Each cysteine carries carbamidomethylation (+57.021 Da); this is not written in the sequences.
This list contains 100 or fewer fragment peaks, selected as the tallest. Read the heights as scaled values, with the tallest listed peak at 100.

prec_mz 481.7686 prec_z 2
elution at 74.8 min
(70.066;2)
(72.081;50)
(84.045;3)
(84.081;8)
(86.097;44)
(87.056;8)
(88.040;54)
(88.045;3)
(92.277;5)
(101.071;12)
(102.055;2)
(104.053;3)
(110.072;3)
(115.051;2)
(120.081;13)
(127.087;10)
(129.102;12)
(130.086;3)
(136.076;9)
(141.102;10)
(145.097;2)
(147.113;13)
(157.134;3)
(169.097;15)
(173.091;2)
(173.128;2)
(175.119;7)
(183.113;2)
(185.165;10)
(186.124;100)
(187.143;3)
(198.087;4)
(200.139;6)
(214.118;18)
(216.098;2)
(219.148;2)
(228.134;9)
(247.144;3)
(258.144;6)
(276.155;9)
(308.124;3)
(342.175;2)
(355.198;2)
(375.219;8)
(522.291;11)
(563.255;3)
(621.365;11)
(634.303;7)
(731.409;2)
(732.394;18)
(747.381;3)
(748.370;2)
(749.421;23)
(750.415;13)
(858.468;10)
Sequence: NVQVFVEK, 0.99
Calculated mass: 961.5233 Da
Error: -0.7 ppm
Observed mass: 961.523 Da
Residues whose order the peaks leave open: N1-V2
Assigned peaks:
147.113	y(1)
276.155	y(2)
375.219	y(3)
522.291	y(4)
621.365	y(5)
749.421	y(6)
214.118	b(2)
342.175	b(3)
129.102	y(1)-H2O
130.086	y(1)-NH3
258.144	y(2)-H2O
731.409	y(6)-H2O
732.394	y(6)-NH3
87.056	a(1)
186.124	a(2)
200.139	internal VQ-CO
219.148	internal VF-CO
228.134	internal VQ
247.144	internal VF
72.081	immonium V
84.045	immonium E-H2O
84.081	immonium K-NH3
101.071	immonium Q
102.055	immonium E
120.081	immonium F

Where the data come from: Sample conditions: organism: Thalassiosira pseudonana; strain: CCMP1335; material: whole cells; treatment: zinc added (no cobalt); time: log phase; medium: EDTA-buffered trace metal seawater medium. The protease here was trypsin. Instrument for these spectra: Q Exactive.